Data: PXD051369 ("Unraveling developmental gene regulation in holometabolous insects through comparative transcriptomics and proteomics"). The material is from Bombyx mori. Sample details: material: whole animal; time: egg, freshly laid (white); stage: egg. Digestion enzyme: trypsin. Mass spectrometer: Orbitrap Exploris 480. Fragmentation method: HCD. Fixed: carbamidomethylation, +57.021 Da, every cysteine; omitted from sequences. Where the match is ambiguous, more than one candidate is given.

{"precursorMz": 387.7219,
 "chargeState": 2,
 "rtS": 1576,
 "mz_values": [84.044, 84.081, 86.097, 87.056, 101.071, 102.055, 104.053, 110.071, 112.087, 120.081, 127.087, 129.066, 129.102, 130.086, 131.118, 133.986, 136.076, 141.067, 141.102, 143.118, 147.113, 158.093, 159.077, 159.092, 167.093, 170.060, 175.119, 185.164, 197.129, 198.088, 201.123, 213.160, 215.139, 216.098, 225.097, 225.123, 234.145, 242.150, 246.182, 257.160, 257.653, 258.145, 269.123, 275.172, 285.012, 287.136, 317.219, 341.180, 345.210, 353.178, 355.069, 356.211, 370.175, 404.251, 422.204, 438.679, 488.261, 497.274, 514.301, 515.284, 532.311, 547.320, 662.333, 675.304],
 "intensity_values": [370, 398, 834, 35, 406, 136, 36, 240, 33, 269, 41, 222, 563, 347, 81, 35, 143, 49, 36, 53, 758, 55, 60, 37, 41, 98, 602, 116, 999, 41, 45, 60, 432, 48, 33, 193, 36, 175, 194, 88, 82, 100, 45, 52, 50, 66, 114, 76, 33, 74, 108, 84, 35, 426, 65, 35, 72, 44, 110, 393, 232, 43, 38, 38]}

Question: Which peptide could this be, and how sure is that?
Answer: {"EIQSAVK": 0.99}

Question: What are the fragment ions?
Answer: y1 (147.113), y2 (246.182), y3 (317.219), y4 (404.251), y5 (532.311), y1-H2O (129.102), y1-NH3 (130.086), y5-H2O (514.301), y5-NH3 (515.284), y5-H2O^2+ (257.653), y5-NH3^2+ (258.145), b2-H2O (225.123), a1 (102.055), a2 (215.139), internal SA-H2O (141.067), internal SA (159.077), internal QS-H2O (198.088), internal QS (216.098), internal IQ (242.150), internal QSA-H2O (269.123), internal QSA (287.136), imm E-H2O (84.044), imm K-NH3 (84.081), imm L/I (86.097), imm Q (101.071)

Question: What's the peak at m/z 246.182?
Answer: m/z 246.182 corresponds to y2, i.e. the last 2 residues (VK), charge 1+.